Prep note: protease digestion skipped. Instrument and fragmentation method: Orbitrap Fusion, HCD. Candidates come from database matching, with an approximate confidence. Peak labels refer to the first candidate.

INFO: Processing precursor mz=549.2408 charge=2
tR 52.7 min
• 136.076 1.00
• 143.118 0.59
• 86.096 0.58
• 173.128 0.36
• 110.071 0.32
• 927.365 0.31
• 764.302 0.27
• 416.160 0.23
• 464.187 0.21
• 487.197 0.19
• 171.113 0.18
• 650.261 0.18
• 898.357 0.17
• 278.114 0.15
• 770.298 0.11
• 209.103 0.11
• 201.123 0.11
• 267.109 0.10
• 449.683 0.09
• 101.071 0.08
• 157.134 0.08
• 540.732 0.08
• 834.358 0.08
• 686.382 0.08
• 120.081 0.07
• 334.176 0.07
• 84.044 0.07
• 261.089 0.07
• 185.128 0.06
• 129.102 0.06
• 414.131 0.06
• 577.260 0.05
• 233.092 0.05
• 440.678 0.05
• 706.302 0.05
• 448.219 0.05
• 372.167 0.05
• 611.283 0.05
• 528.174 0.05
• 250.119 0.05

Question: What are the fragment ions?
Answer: 416.160 y3; 487.197 y4; 650.261 y5; 764.302 y6; 927.365 y7; 464.187 y7^2+; 171.113 b2; 334.176 b3; 448.219 b4; 611.283 b5; 261.089 y2-H2O; 143.118 a2; 540.732 precursor-NH3^2+; 209.103 internal AH; 250.119 internal YN-CO; 267.109 internal HE; 278.114 internal YN; 372.167 internal YAH; 84.044 immonium E-H2O; 86.096 immonium L/I; 110.071 immonium H; 136.076 immonium Y

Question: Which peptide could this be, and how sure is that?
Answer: GLYNYAHEM
Confidence: 99%

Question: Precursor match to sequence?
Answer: That is an error of +2.1 ppm, since the calculated m/z is 549.2397.

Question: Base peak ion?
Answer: That peak, m/z 136.076, is immonium Y: the immonium ion of tyrosine.

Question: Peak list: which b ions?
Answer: b2, b3, b4 and b5.

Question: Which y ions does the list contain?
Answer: y3, y4, y5, y6 and y7.